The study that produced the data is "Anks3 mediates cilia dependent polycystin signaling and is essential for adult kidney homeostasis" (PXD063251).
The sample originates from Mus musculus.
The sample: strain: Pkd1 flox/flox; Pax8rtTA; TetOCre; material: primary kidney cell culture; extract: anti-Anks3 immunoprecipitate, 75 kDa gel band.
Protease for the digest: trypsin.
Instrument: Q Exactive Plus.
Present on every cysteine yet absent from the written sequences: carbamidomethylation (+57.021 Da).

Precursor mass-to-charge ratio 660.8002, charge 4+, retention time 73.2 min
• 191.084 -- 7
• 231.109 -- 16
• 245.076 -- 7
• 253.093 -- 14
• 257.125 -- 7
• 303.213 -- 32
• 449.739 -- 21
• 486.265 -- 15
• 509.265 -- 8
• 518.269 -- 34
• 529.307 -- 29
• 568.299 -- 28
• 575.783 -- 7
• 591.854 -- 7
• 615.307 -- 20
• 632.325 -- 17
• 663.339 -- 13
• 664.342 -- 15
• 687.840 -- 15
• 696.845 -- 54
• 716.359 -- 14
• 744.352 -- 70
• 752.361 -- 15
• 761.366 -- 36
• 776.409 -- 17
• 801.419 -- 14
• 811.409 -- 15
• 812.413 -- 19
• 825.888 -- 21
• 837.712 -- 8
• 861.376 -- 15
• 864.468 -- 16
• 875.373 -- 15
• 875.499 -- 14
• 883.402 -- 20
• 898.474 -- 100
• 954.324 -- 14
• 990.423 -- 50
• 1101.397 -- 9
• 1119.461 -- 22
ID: [Acetyl]-SSLREEMDEEELDHPNASPEKR
Confidence in the match: high
PTMs: acetylation on the N-terminus; Formula: C107H170N32O44S; Calculated monoisotopic mass: 2639.1769 Da; Intensity explained: 74%; Backbone bonds with an ion: 15 of 21; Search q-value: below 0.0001; Protein: Isoform 2 of Putative pre-mRNA-splicing factor ATP-dependent RNA helicase DHX32 (Dhx32, Q8BZS9-2); Taxon: Mus musculus; Observed mass: 2639.172 Da; Order taken from the database: S2-R4, N16-S18, P19-E20, K21-R22
Labelled peaks: DE internal at 245.076, DH internal at 253.093, y2 at 303.213, y8^2 at 449.739, b4 at 486.265, y9-H2O^2 at 509.265, y9^2 at 518.269, y4 at 529.307, y10^2 at 575.783, b5 at 615.307, y11^2 at 632.325, y12-H2O^2 at 687.840, y12^2 at 696.845, a6 at 716.359, b6 at 744.352, y13-H2O^2 at 752.361, y13^2 at 761.366, y7 at 801.419, y14^2 at 825.888, y21^3 at 837.712, y15^2 at 883.402, y8 at 898.474, b8 at 990.423, b9 at 1119.461